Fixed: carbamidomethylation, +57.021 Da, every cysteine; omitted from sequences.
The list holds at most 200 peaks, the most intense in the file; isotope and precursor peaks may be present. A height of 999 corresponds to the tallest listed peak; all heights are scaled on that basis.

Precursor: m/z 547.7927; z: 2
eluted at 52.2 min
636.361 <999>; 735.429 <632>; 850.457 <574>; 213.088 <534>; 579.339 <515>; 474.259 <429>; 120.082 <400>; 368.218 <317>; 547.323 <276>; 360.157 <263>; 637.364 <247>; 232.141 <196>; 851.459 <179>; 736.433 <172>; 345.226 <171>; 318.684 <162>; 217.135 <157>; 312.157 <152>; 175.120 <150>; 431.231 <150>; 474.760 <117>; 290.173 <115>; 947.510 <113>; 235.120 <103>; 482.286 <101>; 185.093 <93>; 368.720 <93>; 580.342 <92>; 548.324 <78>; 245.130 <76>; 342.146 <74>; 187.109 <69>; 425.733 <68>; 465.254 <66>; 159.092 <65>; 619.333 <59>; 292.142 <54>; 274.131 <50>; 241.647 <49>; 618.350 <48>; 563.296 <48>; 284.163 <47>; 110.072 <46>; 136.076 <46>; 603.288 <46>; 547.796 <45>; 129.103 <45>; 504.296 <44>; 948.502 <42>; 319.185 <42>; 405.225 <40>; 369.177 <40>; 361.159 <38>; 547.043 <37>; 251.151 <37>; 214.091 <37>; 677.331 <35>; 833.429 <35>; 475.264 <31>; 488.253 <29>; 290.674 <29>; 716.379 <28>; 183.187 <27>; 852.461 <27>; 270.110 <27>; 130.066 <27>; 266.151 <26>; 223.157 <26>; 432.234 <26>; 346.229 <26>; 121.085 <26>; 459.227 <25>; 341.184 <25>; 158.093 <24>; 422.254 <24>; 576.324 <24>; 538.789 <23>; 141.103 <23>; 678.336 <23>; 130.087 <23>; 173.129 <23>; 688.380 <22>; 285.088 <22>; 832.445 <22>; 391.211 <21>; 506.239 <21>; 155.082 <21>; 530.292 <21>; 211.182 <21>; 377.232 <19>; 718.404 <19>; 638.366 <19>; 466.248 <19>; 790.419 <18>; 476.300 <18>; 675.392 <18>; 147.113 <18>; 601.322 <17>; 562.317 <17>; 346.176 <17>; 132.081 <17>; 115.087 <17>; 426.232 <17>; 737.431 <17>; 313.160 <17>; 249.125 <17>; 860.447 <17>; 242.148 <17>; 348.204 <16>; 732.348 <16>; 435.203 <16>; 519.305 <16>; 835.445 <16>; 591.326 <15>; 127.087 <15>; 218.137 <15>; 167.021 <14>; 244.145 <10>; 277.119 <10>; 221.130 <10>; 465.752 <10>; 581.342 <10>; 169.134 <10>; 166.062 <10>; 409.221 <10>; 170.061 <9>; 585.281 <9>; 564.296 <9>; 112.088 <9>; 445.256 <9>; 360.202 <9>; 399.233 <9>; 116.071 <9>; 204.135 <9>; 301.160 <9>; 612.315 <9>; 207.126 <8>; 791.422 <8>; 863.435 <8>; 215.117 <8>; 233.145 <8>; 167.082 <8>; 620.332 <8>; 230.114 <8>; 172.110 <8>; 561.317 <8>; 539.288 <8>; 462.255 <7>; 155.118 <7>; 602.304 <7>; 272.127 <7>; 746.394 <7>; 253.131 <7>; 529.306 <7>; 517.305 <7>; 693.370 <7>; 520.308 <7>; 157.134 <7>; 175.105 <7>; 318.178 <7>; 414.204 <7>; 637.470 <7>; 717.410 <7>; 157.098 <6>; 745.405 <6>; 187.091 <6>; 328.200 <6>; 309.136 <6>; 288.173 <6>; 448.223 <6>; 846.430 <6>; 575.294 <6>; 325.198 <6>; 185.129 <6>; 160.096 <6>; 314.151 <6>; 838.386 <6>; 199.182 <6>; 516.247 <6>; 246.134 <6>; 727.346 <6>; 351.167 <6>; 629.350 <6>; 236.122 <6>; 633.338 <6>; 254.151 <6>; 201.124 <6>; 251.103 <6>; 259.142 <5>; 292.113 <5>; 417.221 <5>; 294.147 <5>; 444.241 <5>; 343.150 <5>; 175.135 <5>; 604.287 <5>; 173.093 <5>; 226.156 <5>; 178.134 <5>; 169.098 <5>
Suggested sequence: FPDVGPHIGR
Conf.: 99%
Elemental formula: C50H75N15O13 | Theoretical neutral mass: 1093.5669 Da | Share of listed intensity explained: 80% | Bonds covered: 9 of 9 | Protein match: Neuropilin-1 (NRP1, O14786) | Stretches of unproven order: none
Fragment assignments: H immonium 110.072 | R-NH3 immonium 112.088 | F immonium 120.082 | F immonium isotope 121.085 | int(GP-CO) 127.087 | int(VG-CO) 129.103 | int(GP) 155.082 | int(VG) 157.098 | y1-NH3 158.093 | y1 175.120 | int(PD-CO) 185.093 | int(PH-CO) 207.126 | int(PD) 213.088 | int(PD) isotope 214.091 | y2-NH3 215.117 | a2 217.135 | a2 isotope 218.137 | int(HI-CO) 223.157 | y2 232.141 | y2 isotope 233.145 | int(PH) 235.120 | int(PH) isotope 236.122 | b2 245.130 | b2 isotope 246.134 | int(HI) 251.151 | int(VGP) 254.151 | int(DVG) 272.127 | y5^2+ 290.173 | y5^2+ isotope 290.674 | int(GPH) 292.142 | int(PDV) 312.157 | int(PDV) isotope 313.160 | y6^2+ 318.684 | y6^2+ isotope 319.185 | y3-NH3 328.200 | b3-H2O 342.146 | b3-H2O isotope 343.150 | y3 345.226 | y3 isotope 346.229 | int(PHI) 348.204 | b3 360.157 | b3 isotope 361.159 | y7^2+ 368.218 | y7^2+ isotope 368.720 | int(PDVG) 369.177 | int(VGPH) 391.211 | int(GPHI) 405.225 | y8-NH3^2+ 417.221 | y8^2+ 425.733 | y8^2+ isotope 426.232 | a4 431.231 | a4 isotope 432.234 | b4 459.227 | y4-NH3 465.254 | y9^2+ 474.259 | y9^2+ isotope 474.760 | y9^2+ 2nd isotope 475.264 | y4 482.286 | a5 488.253 | b5 516.247 | prec-H2O^2+ 538.789 | prec-H2O^2+ isotope 539.288 | prec^2+ 547.796 | y5-NH3 562.317 | y5 579.339 | y5 isotope 580.342 | y5 2nd isotope 581.342 | int(PDVGPH) 603.288 | int(PDVGPH) isotope 604.287 | y6-NH3 619.333 | y6-NH3 isotope 620.332 | y6 636.361 | y6 isotope 637.364 | y6 2nd isotope 638.366 | y7-NH3 718.404 | b7-H2O 732.348 | y7 735.429 | y7 isotope 736.433 | y7 2nd isotope 737.431 | y8-H2O 832.445 | y8-NH3 833.429 | y8 850.457 | y8 isotope 851.459 | y8 2nd isotope 852.461 | y9 947.510

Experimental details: The analysed material came from Homo sapiens. Acquired with HCD fragmentation.